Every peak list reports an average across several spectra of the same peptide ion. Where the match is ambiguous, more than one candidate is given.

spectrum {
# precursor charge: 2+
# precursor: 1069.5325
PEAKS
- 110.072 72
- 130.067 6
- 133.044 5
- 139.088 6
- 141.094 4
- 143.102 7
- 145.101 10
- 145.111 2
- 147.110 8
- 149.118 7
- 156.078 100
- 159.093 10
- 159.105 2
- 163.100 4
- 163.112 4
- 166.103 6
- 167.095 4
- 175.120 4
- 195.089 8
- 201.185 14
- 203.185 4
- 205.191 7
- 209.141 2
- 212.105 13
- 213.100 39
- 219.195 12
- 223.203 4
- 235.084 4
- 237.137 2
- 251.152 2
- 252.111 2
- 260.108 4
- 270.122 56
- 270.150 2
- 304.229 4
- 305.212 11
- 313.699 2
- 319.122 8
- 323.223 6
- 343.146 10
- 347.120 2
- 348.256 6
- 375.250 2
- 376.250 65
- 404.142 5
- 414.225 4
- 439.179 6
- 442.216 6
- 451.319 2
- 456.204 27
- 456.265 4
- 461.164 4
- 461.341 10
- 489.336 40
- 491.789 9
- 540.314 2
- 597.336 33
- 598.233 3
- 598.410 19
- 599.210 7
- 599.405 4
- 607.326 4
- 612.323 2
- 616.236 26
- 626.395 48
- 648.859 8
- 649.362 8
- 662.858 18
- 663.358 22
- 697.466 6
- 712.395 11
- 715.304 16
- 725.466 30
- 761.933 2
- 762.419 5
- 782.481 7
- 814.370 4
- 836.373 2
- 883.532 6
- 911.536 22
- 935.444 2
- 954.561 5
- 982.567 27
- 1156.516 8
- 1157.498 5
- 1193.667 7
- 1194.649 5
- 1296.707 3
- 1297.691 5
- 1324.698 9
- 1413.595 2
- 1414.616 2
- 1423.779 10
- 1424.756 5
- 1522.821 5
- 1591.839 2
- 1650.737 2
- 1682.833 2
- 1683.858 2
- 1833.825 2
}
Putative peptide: [iTRAQ8plex]-ALHVGEAPNMVVC[Carbamidomethyl]WGGH, probability 0.99
Mods: an iTRAQ 8-plex tag on the N-terminus and carbamidomethylation on C13
Calculated mass: 2137.0504 Da
Matched intensity: 79%
Bond coverage: 16 of 16
Order taken from the database: none
Peaks accounted for: 156.078 = y1, 213.100 = y2, 270.122 = y3, 456.204 = y4, 616.236 = y5, 715.304 = y6, 814.370 = y7, 1156.516 = y10, 1413.595 = y13, 376.250 = b1, 489.336 = b2, 626.395 = b3, 725.466 = b4, 782.481 = b5, 911.536 = b6, 982.567 = b7, 540.314 = b8^2+, 1193.667 = b9, 597.336 = b9^2+, 1324.698 = b10, 662.858 = b10^2+, 1423.779 = b11, 712.395 = b11^2+, 1522.821 = b12, 761.933 = b12^2+, 195.089 = y2-H2O, 252.111 = y3-H2O, 348.256 = a1, 461.341 = a2, 598.410 = a3, 697.466 = a4, 883.532 = a6, 954.561 = a7, 1296.707 = a10, 209.141 = HV-CO internal, 212.105 = PN internal, 237.137 = HV internal, 251.152 = LH internal, 260.108 = VC[Carbamidomethyl] internal, 319.122 = C[Carbamidomethyl]W-CO internal, 343.146 = PNM internal, 347.120 = C[Carbamidomethyl]W internal, 404.142 = C[Carbamidomethyl]WG internal, 442.216 = PNMV internal, 461.164 = C[Carbamidomethyl]WGG internal, 110.072 = Imm-H, 133.044 = Imm-C(cam), 159.093 = Imm-W, 305.212 = whole tag, 599.405 = a3 isotope, 663.358 = b10^2+ isotope, 1414.616 = y13 isotope

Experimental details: Biological source: Escherichia coli. Precursor fragmentation: HCD.